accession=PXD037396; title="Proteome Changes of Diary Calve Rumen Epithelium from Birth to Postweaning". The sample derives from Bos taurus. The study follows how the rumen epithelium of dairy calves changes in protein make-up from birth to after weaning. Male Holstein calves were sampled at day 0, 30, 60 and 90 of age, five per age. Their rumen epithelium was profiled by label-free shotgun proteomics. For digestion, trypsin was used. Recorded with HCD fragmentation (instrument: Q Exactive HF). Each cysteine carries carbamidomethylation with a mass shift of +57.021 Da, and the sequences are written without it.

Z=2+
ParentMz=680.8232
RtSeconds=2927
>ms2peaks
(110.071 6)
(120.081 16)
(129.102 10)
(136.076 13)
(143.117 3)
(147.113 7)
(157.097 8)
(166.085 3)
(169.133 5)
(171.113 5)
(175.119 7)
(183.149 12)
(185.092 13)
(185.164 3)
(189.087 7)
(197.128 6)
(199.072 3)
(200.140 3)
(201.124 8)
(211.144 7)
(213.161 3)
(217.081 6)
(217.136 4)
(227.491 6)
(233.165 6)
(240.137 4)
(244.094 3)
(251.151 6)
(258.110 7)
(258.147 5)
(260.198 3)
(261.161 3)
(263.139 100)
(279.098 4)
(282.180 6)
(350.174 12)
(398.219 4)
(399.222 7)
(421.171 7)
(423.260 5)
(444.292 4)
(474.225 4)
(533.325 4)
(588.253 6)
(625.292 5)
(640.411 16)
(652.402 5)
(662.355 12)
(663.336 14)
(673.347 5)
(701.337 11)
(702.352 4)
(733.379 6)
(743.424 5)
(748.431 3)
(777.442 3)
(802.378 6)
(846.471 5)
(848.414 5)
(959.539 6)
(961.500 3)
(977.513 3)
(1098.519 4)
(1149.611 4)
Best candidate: SEKENIFYSPF
Chance of being right: 0.99
Bond coverage: 8 of 10; Residues the ladder does not order: S1-E2, K3-E4
Annotated peaks: 166.085 y1; 263.139 y2; 350.174 y3; 217.081 b2; 474.225 b4; 588.253 b5; 701.337 b6; 848.414 b7; 1098.519 b9; 199.072 b2-H2O; 189.087 a2; 673.347 a6; 120.081 imm F; 136.076 imm Y